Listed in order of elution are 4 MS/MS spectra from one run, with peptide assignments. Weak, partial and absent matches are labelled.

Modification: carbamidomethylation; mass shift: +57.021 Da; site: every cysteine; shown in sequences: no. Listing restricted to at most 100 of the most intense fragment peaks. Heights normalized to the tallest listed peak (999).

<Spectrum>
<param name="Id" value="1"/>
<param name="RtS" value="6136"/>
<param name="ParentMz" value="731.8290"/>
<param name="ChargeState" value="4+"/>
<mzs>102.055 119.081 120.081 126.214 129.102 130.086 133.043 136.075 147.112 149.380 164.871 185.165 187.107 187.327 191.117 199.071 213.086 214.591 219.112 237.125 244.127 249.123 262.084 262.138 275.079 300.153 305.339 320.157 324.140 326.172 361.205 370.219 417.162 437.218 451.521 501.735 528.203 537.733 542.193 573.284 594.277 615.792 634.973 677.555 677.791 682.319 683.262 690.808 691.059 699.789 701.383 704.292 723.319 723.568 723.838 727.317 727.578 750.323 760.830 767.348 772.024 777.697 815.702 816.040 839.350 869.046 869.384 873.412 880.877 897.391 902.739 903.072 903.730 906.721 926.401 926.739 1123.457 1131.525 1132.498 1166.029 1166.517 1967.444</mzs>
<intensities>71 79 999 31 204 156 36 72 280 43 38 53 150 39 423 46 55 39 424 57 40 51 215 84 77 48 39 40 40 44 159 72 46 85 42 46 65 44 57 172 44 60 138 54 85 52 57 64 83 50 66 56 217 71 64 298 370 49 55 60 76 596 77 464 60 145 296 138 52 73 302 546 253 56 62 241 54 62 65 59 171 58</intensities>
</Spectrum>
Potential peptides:
1) FATCNPSTREQICEVEEGDKPDVDK | high
Taxon: Homo sapiens
Neutral mass: 2923.287 Da
Order not shown by the fragments: P6-E14, G18-D19, P21-D22
Explained peaks:
102.055: imm E
120.081: imm F
129.102: y1-H2O
130.086: y1-NH3
133.043: imm C(cam)
147.112: y1
191.117: a2
213.086: internal PD
219.112: b2
244.127: y2-H2O
262.084: internal TC
262.138: y2
275.079: internal CN
320.157: b3
361.205: y3
437.218: y8^2
501.735: y9^2
573.284: y5
615.792: y11^2
701.383: y6
727.317: parent-H2O^4
727.578: parent-NH3^4
777.697: y20^3
815.702: y21^3
839.350: b14-NH3^2
869.046: y22^3
869.384: y22^3 13C
873.412: y8
897.391: b15^2
902.739: y23^3
903.072: y23^3 13C
926.401: y24^3
926.739: b24^3
1131.525: y10
1166.029: y20^2

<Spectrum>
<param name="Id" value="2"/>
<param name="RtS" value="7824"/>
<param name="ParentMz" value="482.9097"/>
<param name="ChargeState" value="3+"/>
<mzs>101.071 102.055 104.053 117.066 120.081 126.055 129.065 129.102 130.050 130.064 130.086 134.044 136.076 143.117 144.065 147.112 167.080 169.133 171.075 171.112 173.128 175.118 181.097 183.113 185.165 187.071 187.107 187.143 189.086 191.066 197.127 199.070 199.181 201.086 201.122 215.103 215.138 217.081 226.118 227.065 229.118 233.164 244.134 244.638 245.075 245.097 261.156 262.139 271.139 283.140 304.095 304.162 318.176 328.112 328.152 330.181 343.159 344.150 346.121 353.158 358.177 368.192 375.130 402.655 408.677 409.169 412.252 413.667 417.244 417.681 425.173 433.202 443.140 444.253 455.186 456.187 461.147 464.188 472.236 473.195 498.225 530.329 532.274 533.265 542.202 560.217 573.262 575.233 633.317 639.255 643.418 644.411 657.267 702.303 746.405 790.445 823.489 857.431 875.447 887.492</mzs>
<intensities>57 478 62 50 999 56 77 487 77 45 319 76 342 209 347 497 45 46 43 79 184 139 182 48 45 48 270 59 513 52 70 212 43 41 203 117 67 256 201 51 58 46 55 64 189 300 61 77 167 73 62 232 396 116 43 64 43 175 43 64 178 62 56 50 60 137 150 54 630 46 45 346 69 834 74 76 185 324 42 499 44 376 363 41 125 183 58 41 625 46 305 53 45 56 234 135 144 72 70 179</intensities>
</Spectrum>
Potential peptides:
1) DTEDVPM[+15.9949]ILVGNK | high
Taxon: Homo sapiens
Neutral mass: 1445.707 Da
Order not shown by the fragments: D1-T2
Explained peaks:
102.055: imm E
104.053: imm M
129.102: y1-H2O
130.086: y1-NH3
147.112: y1
189.086: a2
199.070: b2-H2O
217.081: b2
261.156: y2
271.139: internal VGN
318.176: y3
328.112: b3-H2O
346.121: b3
358.177: internal PM[+15.9949]I
412.252: y8-CH4SO^2
417.244: y4
443.140: b4-H2O
444.253: y8^2
461.147: b4
530.329: y5
542.202: b5-H2O
560.217: b5
639.255: b6-H2O
643.418: y6
657.267: b6
790.445: y7
887.492: y8

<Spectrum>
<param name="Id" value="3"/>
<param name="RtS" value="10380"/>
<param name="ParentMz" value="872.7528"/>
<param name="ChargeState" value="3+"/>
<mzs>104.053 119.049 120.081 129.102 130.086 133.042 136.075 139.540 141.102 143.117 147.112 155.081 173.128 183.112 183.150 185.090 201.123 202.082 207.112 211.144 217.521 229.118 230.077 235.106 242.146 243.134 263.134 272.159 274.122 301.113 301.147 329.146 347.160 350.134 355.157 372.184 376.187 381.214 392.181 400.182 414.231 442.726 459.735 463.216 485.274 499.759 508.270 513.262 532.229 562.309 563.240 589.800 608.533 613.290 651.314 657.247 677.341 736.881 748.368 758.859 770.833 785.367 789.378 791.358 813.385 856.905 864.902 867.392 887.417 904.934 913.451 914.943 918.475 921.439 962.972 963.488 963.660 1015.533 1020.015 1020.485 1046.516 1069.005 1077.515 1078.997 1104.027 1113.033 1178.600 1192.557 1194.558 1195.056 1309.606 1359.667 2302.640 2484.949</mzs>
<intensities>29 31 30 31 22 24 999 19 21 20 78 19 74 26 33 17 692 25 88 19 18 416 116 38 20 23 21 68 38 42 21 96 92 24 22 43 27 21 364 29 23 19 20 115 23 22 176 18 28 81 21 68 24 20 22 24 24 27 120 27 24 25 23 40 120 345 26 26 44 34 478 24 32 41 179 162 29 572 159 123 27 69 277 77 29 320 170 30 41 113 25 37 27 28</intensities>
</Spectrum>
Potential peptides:
1) DLYANN[+0.9840]VLSGGTTMYPGIADRMQK | medium
2) DLYAN[+0.9840]NVLSGGTTMYPGIADRMQK | very low
Neutral mass: 2615.237 Da
Explained peaks (first sequence):
104.053: imm M
129.102: y1-H2O
130.086: y1-NH3
136.075: imm Y
147.112: y1
155.081: internal PG
201.123: a2
202.082: internal SGG
207.112: internal YA-CO
229.118: b2
230.077: internal NN[+0.9840]
235.106: internal YA
301.113: internal ANN[+0.9840]
329.146: internal NN[+0.9840]V
392.181: b3
400.182: internal ANN[+0.9840]V
463.216: b4
499.759: y9-NH3^2
508.270: y9^2
562.309: y4
589.800: y10^2
677.341: y5
748.368: y6
791.358: b7
813.385: y15^2
856.905: y16^2
887.417: b8-NH3
904.934: y17-NH3^2
913.451: y17^2
918.475: y8
962.972: y18^2
1015.533: y9
1020.485: y19^2
1069.005: y20-NH3^2
1077.515: y20^2
1104.027: y21-H2O^2
1113.033: y21^2
1178.600: y10
1194.558: y22^2
1195.056: y22^2 13C

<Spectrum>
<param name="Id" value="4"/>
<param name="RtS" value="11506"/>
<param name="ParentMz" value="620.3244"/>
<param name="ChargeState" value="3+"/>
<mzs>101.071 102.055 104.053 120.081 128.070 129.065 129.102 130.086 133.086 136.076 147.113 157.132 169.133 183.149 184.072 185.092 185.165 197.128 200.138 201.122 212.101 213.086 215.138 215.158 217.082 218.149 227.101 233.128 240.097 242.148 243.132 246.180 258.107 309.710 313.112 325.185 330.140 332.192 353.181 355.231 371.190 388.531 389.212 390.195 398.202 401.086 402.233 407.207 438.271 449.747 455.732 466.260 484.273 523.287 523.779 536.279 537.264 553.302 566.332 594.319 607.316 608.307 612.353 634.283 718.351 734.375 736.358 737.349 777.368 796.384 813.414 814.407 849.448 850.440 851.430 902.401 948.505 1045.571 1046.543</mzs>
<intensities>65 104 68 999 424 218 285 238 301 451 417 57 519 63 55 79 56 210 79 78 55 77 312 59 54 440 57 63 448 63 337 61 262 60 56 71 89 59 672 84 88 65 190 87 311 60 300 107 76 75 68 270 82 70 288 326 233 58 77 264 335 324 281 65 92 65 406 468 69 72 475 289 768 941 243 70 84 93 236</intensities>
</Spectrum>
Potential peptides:
1) EQLLQSN[+0.9840]PVLEAFGNAK | low
2) EQLLQSNPVLEAFGNAK isolated at M+1 | low
3) EQLLQ[+0.9840]SNPVLEAFGNAK | very low
Neutral mass: 1857.951 Da
Explained peaks (first sequence):
101.071: imm Q
102.055: a1
120.081: imm F
129.102: y1-H2O
130.086: y1-NH3
147.113: y1
169.133: internal PV-CO
185.092: internal N[+0.9840]P-CO
197.128: internal PV
200.138: y2-H2O
201.122: y2-NH3
213.086: internal N[+0.9840]P
215.138: internal LE-CO
218.149: y2
240.097: b2-H2O
242.148: internal QL
243.132: internal LE
258.107: b2
332.192: y3
353.181: b3-H2O
355.231: internal QLL
371.190: b3
389.212: y4
466.260: b4-H2O
484.273: b4
523.287: y10^2
536.279: y5
594.319: b5-H2O
607.316: y6
718.351: y7-H2O
736.358: y7
796.384: b7-H2O
849.448: y8
948.505: y9
1045.571: y10

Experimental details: The specimen is from Homo sapiens. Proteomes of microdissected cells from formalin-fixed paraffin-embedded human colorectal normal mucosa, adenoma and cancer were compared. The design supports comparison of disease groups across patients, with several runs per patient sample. Conditions of this sample: material: colorectal tissue, microdissected cells (FFPE); clinical group: normal mucosa. Proteins were proteolysed with trypsin. Which fragmentation method? HCD.